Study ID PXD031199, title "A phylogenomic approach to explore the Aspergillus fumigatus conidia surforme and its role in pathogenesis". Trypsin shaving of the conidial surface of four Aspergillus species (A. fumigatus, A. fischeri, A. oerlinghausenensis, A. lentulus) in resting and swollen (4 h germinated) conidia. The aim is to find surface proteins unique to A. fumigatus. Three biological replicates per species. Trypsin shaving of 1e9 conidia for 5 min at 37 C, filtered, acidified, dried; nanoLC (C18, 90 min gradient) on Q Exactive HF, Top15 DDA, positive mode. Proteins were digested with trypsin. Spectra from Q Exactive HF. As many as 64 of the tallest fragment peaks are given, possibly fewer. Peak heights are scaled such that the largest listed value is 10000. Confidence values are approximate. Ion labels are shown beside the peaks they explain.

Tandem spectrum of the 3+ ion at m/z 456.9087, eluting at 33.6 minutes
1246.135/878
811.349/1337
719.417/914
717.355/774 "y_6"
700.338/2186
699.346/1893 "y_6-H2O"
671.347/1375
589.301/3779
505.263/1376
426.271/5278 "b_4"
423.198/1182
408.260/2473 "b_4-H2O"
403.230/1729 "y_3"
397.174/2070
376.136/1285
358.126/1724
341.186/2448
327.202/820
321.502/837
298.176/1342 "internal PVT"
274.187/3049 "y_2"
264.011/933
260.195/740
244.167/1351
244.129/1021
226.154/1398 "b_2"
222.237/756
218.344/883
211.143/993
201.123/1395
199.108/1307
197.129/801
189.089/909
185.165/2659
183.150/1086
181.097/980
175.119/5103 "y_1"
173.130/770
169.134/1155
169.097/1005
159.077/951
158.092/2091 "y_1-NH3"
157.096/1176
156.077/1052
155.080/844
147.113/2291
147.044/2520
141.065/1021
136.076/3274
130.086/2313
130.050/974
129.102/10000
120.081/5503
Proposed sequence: KPVTPEQGEEVR 0.99
Formula: C58H97N17O21 | Precursor error: -0.2 ppm | Matched intensity: 26% | Cleavages seen: 6 of 11 | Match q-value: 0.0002